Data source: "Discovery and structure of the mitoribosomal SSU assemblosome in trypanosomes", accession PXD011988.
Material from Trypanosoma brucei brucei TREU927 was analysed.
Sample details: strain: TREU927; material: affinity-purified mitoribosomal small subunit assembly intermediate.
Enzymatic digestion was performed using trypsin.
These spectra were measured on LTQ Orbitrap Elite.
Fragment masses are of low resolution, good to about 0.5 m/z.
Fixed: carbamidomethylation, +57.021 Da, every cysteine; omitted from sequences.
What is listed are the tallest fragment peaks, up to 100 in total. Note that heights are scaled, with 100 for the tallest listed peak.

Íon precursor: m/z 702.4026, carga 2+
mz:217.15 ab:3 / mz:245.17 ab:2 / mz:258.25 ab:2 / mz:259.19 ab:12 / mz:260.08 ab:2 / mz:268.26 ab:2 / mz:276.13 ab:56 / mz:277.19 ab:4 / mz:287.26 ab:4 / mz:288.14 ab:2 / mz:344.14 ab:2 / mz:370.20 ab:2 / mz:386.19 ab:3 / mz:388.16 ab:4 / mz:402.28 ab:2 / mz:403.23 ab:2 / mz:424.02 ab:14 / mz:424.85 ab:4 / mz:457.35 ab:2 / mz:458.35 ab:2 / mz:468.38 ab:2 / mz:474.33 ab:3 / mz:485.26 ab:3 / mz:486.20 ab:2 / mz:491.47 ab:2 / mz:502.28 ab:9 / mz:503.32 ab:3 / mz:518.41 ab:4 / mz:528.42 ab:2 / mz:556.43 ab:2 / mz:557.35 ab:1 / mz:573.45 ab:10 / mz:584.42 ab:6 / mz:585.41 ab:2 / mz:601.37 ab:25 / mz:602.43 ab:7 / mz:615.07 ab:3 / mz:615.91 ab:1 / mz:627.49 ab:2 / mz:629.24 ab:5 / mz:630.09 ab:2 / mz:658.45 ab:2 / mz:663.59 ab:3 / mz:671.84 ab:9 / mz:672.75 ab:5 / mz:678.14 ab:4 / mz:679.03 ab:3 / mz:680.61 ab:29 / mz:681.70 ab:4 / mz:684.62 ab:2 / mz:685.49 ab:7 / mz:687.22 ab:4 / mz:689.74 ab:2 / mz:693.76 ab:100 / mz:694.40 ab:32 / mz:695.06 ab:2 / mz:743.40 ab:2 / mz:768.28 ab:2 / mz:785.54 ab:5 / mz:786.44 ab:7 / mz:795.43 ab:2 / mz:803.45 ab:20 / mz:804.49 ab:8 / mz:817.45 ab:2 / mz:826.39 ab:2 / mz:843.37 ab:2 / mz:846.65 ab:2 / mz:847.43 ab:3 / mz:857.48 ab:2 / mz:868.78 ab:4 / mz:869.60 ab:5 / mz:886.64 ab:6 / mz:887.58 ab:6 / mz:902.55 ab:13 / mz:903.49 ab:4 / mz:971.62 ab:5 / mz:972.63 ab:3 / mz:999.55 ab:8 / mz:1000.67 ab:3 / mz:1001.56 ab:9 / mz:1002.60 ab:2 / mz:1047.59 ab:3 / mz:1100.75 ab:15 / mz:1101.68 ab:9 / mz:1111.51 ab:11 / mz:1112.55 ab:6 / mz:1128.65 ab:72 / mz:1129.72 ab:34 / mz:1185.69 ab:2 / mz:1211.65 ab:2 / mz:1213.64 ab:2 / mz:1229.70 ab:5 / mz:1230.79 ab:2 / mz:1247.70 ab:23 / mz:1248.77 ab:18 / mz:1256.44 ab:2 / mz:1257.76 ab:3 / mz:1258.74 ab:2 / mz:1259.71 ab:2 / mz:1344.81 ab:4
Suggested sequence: RFVVVPSTIETR - secure
Modified residues: none
Chemical formula: C63H106N18O18
Theoretical neutral mass: 1402.7932 Da
Error: -1.9 ppm
Bond coverage: 9 of 11
Protein: 30S ribosomal protein S8, putative (Tb10.389.0130, Q388R7)
Residues: 168-179
Organism: Trypanosoma brucei
Precursor neutral mass: 1402.791 Da
Peak labels: y2-NH3 (259.19), y2 or a2 (276.13), b2-NH3 (287.26), b3-NH3 (386.19), y3-NH3 (388.16), y7²⁺ (402.28), b3 (403.23), a4 (474.33), b4-NH3 (485.26), b4 (502.28), b4 13C (503.32), y4 (518.41), a5 (573.45), b5-NH3 (584.42), b5-NH3 13C (585.41), b5 (601.37), b5 13C (602.43), p-H2O²⁺ (693.76), b7 (785.54), y7-NH3 (786.44), y7 (803.45), y7 13C (804.49), b8 (886.64), y8 (902.55), y8 13C (903.49), a9 (971.62), b9 (999.55), b9 13C (1000.67), y9 (1001.56), y9 13C (1002.60), y10 (1100.75), y10 13C (1101.68), b10-NH3 (1111.51), b10-NH3 13C (1112.55), b10 (1128.65), b10 13C (1129.72), b11-H2O (1211.65), y11 (1247.70), y11 13C (1248.77)